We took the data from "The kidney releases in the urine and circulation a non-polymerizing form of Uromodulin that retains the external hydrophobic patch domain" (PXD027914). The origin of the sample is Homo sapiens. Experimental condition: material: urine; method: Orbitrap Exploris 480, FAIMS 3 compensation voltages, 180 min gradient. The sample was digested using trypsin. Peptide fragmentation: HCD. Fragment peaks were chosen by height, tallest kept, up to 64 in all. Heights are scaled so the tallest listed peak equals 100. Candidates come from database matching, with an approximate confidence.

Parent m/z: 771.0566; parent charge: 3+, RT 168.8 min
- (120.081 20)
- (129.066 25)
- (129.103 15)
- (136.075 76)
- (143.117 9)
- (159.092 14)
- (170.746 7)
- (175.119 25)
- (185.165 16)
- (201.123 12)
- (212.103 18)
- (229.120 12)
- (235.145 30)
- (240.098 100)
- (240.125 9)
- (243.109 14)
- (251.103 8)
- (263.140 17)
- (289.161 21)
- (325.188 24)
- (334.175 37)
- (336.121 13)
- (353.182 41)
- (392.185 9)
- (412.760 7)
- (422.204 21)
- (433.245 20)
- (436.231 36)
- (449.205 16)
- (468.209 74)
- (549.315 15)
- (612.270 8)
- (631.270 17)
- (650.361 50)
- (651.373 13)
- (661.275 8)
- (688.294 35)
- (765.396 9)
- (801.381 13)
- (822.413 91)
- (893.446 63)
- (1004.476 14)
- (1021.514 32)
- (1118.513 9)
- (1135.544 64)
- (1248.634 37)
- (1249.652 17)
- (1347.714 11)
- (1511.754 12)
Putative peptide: [-17.0265]-QQLDYGIYVINQAGDTIFNR
Match confidence: high
Modified residues: cyclisation to pyroglutamate on the N-terminus | Elemental formula: C104H155N27O33 | Matched intensity: 87% | Backbone bonds with an ion: 18 of 19 | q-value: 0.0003 | Source protein: Beta-1,4-galactosyltransferase 1 (B4GALT1, P15291) | Location: 205-224 | Protein's organism: Homo sapiens | Order not fixed by the main ion series: Q1-Q2
Annotation: 175.12 -> y1, 289.16 -> y2, 436.23 -> y3, 549.32 -> y4, 650.36 -> y5, 765.40 -> y6, 822.41 -> y7, 893.45 -> y8, 1021.51 -> y9, 1135.54 -> y10, 1248.63 -> y11, 1347.71 -> y12, 240.10 -> b2, 353.18 -> b3, 468.21 -> b4, 631.27 -> b5, 688.29 -> b6, 801.38 -> b7, 1004.48 -> y9-NH3, 1118.51 -> y10-NH3, 212.10 -> a2, 325.19 -> a3, 129.07 -> internal-AG, 201.12 -> internal-LD-CO, 229.12 -> internal-LD, 235.15 -> internal-YV-CO, 243.11 -> internal-NQ, 263.14 -> internal-YV, 334.18 -> internal-YGI, 336.12 -> internal-DYG, 392.19 -> internal-LDY, 433.25 -> internal-GIYV, 449.21 -> internal-LDYG, 120.08 -> immonium F, 136.08 -> immonium Y